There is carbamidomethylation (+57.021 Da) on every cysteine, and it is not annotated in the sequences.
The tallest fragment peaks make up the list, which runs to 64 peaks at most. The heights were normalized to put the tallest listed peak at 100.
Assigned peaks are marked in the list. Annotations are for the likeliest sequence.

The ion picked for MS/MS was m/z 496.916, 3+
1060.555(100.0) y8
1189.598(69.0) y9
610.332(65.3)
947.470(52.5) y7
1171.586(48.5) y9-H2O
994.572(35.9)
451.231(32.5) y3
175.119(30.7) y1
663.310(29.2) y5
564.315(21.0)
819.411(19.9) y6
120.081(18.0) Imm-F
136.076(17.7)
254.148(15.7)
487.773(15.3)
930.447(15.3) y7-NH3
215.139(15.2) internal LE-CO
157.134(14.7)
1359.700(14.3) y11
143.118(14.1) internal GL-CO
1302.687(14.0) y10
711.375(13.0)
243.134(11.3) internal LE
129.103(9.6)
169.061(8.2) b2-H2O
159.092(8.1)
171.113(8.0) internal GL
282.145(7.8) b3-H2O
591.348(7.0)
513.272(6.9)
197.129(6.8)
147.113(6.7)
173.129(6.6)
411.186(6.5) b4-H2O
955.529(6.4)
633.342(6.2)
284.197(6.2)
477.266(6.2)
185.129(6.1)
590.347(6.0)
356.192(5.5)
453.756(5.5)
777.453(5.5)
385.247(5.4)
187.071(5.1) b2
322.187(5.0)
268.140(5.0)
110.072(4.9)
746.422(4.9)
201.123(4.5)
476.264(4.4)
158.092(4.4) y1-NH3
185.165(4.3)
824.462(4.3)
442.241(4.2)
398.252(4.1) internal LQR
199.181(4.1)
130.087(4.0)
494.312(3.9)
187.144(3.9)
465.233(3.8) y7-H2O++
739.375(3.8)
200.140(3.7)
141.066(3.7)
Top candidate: EGLELQRPDFER, 99%
Modified residues: none | Formula: C64H101N19O22 | Theoretical neutral mass: 1487.7369 Da | Bonds covered: 9 of 11 | Organism: Sordaria macrospora

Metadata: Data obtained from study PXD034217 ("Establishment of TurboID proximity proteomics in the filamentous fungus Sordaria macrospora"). The sample analysed here came from Sordaria macrospora. Experimental condition: material: mycelium; medium: Sordaria Westergaard's medium with 50 nM biotin and 40 mg/L arginine; time: 4 days growth; treatment: biotin boost 10 µM, 30 min; extract: biotin affinity purification (Strep-Tactin). The enzyme used for digestion was trypsin. MS instrument: Q Exactive HF. Where isotope peaks gave a fragment's charge, it was converted to its singly charged m/z.